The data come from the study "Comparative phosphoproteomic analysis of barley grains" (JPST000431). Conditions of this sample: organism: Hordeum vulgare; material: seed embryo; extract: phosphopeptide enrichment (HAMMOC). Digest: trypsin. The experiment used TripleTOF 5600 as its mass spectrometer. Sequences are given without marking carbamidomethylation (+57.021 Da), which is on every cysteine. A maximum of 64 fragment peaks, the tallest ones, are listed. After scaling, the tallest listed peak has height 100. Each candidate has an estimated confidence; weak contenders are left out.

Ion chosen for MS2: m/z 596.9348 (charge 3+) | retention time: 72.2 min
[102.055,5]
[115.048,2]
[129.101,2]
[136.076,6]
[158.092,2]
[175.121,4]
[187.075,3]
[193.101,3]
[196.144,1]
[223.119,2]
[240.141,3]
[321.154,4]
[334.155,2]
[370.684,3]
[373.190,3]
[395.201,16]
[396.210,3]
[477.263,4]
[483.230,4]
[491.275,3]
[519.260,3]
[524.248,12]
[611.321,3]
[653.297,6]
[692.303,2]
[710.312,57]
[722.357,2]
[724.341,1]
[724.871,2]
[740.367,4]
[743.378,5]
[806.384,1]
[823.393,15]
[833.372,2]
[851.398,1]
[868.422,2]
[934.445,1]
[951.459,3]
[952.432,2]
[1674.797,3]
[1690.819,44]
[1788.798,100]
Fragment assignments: y1+ +R (175.121) | y3+ +GY (395.201) | y4+ +E (524.248) | y5+ +E (653.297) | y6+ +G (710.312) | y7+ +L (823.393) | y8+ +Q (951.459) | y1-NH3+ (158.092) | y2-NH3+ (321.154) | y6-H2O+ (692.303) | y7-NH3+ (806.384) | y8-NH3+ (934.445) | b5-H3PO4+ (483.230) | b6-H3PO4+ (611.321) | b7-H3PO4+ (740.367) | b7-H3PO4++ (370.684) | b8-H3PO4+ (868.422) | precursor+ (1788.798) | immonium E (102.055) | immonium Y (136.076)
Likeliest peptide: GGET[+79.9663]RKEQLGEEGYR 0.99
Modified residues: phosphorylation on T4; Elemental formula: C70H114N23O30P; Calculated monoisotopic mass: 1787.7840 Da; Mass error: -0.8 ppm; Backbone bonds with an ion: 7 of 14; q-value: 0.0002